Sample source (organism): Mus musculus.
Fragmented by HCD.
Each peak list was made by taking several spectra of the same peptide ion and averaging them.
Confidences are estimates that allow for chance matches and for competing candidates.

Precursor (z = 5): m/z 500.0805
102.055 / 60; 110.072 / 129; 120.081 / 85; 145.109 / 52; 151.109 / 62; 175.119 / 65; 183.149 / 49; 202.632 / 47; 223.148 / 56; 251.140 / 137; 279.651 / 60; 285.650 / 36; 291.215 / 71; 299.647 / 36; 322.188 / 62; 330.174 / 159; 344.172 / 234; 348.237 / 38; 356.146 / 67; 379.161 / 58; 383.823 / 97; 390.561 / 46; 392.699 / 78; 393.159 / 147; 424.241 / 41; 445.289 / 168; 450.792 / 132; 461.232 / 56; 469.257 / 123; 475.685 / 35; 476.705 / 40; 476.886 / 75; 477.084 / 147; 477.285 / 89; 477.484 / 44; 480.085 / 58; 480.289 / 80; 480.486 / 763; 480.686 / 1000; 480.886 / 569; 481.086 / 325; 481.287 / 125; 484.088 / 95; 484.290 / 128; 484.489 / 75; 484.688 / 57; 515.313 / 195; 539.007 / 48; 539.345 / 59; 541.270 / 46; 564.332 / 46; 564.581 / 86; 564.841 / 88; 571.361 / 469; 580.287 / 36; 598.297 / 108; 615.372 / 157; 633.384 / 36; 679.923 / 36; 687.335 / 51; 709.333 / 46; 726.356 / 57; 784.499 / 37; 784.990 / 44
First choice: [iTRAQ4plex]-RMS[Phospho]GEPIK[iTRAQ4plex]TVESIRVPGK[iTRAQ4plex] - confident, 99%
PTMs: an iTRAQ 4-plex tag on the N-terminus, phosphorylation on S3, an iTRAQ 4-plex tag on K8 and an iTRAQ 4-plex tag on K18
Molecular formula: C97[13C]9H187N29[15N]3O32PS
Bonds covered: 11 of 17
Organism: Mus musculus
Residues whose order the peaks leave open: M2-S3, G4-E5, I7-K8, S12-V15
Identified fragments: 480.686 (parent-H3PO4⁵⁺+i), 480.486 (parent-H3PO4⁵⁺), 480.886 (parent-H3PO4⁵⁺+2i), 571.361 (y13³⁺), 481.086 (parent-H3PO4⁵⁺+3i), 344.172 (b5-H3PO4²⁺), 515.313 (y8²⁺), 445.289 (y3), 615.372 (y10²⁺), 393.159 (b5²⁺), 251.140 (b3-H3PO4²⁺), 450.792 (y7²⁺), 564.841 (y9²⁺), 392.699 (b6-H3PO4²⁺), 291.215 (y1), 151.109 (b1²⁺), 279.651 (b4-H3PO4²⁺), 102.055 (Imm-E), 539.345 (y12³⁺+i), 223.148 (y3²⁺), 145.109 (tag ion), 687.335 (b5-H3PO4), 539.007 (y12³⁺), 348.237 (y2), 633.384 (y15³⁺)